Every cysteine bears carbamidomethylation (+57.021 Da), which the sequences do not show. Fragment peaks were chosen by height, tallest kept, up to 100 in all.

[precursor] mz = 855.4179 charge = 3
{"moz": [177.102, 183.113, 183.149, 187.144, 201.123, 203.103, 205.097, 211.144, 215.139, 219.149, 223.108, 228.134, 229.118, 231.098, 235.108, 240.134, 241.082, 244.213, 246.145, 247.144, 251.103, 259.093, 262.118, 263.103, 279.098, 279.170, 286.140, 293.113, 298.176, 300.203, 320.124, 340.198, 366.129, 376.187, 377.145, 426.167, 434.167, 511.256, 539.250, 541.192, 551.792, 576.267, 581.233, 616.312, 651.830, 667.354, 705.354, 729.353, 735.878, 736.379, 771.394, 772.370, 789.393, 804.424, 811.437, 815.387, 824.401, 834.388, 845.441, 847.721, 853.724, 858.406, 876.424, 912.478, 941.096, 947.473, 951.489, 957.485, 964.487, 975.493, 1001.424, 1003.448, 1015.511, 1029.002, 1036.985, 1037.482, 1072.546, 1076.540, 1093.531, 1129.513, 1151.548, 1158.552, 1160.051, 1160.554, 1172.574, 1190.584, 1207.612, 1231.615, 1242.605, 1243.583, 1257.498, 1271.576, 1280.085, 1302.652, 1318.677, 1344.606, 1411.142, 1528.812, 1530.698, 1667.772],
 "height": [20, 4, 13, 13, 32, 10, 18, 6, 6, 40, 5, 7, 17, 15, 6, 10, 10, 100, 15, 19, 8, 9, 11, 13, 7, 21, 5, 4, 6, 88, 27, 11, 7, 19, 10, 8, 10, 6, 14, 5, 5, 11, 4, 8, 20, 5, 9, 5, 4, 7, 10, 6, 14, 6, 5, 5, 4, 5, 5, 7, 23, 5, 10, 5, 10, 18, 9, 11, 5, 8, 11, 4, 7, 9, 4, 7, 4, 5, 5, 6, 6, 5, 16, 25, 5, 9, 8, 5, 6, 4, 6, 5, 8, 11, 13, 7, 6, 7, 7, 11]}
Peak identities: 246.145 -> y2; 247.144 -> b2; 376.187 -> b3; 539.250 -> b4; 789.393 -> b6; 876.424 -> b7; 975.493 -> b8; 1076.540 -> b9; 1190.584 -> b10; 1318.677 -> b11; 1528.812 -> b13; 947.473 -> b16^2; 1029.002 -> b17^2; 1160.051 -> b19^2; 228.134 -> y2-H2O; 229.118 -> y2-NH3; 858.406 -> b7-H2O; 957.485 -> b8-H2O; 1172.574 -> b10-H2O; 1093.531 -> b18-H2O^2; 1151.548 -> b19-NH3^2; 219.149 -> a2; 511.256 -> a4; 298.176 -> internal-PIS; 340.198 -> internal-NKP; 366.129 -> internal-SYD; 426.167 -> internal-DYF; 541.192 -> internal-DYFD; 576.267 -> internal-PISYD; 1160.554 -> b19^2 iso1
Assignment: FVEYIHSVTNKPISYDYFDIN [high]
Molecular formula: C121H170N26O36; Monoisotopic mass: 2563.2271 Da; Precursor mass error: +1.9 ppm; Matched intensity: 31%; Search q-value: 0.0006; Taxon: Entamoeba histolytica; Neutral mass: 2563.232 Da; Order taken from the database: F1-V2, I5-H6, P12-I13, S14-D16, F18-D19, I20-N21

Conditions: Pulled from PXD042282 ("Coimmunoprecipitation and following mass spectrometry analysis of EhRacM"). Sample: Entamoeba histolytica HM-1:IMSS. Conditions of this sample: strain: HM-1:IMSS; material: trophozoites; genotype: empty vector (pEhEx-HA mock); treatment: DSP crosslinking; medium: BIS medium; extract: anti-HA co-immunoprecipitation eluate. Proteins were proteolysed with trypsin. These spectra were measured on Orbitrap Fusion Lumos.